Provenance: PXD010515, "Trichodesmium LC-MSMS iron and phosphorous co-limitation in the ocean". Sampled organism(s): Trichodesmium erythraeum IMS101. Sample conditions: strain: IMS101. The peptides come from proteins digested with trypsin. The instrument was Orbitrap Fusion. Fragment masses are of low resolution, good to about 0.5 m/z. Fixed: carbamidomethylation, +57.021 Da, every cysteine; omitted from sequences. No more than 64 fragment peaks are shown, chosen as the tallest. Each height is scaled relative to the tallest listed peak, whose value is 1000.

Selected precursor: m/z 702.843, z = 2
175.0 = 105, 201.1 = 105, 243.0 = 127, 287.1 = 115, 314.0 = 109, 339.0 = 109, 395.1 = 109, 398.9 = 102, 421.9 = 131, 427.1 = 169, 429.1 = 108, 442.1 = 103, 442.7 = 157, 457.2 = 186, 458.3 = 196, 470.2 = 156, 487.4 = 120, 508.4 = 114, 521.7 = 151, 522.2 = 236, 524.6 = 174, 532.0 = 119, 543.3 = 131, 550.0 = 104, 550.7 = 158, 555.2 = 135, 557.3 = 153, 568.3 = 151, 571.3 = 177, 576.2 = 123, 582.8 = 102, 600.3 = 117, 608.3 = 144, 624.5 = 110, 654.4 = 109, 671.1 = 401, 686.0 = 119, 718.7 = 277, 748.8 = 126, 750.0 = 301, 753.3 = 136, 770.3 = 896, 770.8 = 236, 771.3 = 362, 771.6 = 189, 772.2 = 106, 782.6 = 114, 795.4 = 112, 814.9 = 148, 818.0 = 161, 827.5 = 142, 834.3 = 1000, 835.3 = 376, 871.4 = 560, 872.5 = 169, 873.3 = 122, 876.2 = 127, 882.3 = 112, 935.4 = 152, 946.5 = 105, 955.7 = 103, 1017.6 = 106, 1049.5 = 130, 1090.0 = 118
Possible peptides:
  ADLGLTPSQM(+15.99)AER | 90%
Mods: oxidation on M10; Formula: C57H97N17O22S; Calculated mass: 1403.6715 Da; Backbone bonds with an ion: 4 of 12; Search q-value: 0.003; From protein: 1-deoxy-D-xylulose-5-phosphate synthase (dxs, Q10ZY2); Position in protein: 609-621; Taxon: Trichodesmium erythraeum; Measured neutral mass: 1403.671 Da; Residues the ladder does not order: A1-L5, P7-Q9, M10-E12
Ion assignments:
y1+ 175.0
y4+ 522.2
y7+ 834.3
y8+ 935.4
b5+ 470.2
b6+ 571.3
y2-NH3+ 287.1
b4-H2O+ 339.0
a5+ 442.1
y7+ M+1 835.3